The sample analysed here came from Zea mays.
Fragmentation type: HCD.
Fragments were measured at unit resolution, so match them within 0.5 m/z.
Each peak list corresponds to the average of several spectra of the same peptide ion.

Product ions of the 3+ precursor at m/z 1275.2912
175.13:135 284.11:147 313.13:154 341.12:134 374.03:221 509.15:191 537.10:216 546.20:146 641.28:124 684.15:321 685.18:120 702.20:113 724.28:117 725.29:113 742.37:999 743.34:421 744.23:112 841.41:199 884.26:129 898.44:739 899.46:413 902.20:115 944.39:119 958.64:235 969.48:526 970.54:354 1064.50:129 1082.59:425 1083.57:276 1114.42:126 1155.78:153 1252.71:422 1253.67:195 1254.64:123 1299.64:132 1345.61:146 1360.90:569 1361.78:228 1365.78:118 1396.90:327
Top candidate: EDM[+15.9949]YM[+15.9949]MSIAPENAPSKPEYLEIGIIAGVPVSINGR
How sure: 0.90
PTMs: oxidation on M3 and oxidation on M5
Monoisotopic mass: 3822.8518 Da
Share of listed intensity explained: 73%
Backbone bonds with an ion: 11 of 34
Order taken from the database: E1-M5, M6-A9, P10-E21, G23-I24, P29-V30, S31-G34
Annotated peaks:
175.13 135 y1
284.11 147 ?
313.13 154 ?
341.12 134 ?
374.03 221 b3-H2O
509.15 191 ?
537.10 216 b4-H2O
546.20 146 y5
641.28 124 ?
684.15 321 b5-H2O
685.18 120 b5-H2O isotope
702.20 113 b5
724.28 117 y7-H2O
725.29 113 ?
742.37 999 y7
743.34 421 y7 isotope
744.23 112 ?
841.41 199 y8
884.26 129 ?
898.44 739 y9
899.46 413 y9 isotope
902.20 115 b7-H2O
944.39 119 ?
958.64 235 ?
969.48 526 y10
970.54 354 y10 isotope
1064.50 129 y11-H2O
1082.59 425 y11
1083.57 276 y11 isotope
1114.42 126 ?
1155.78 153 ?
1252.71 422 y13
1253.67 195 y13 isotope
1254.64 123 ?
1299.64 132 ?
1345.61 146 ?
1360.90 569 y26++
1361.78 228 ?
1365.78 118 y14
1396.90 327 ?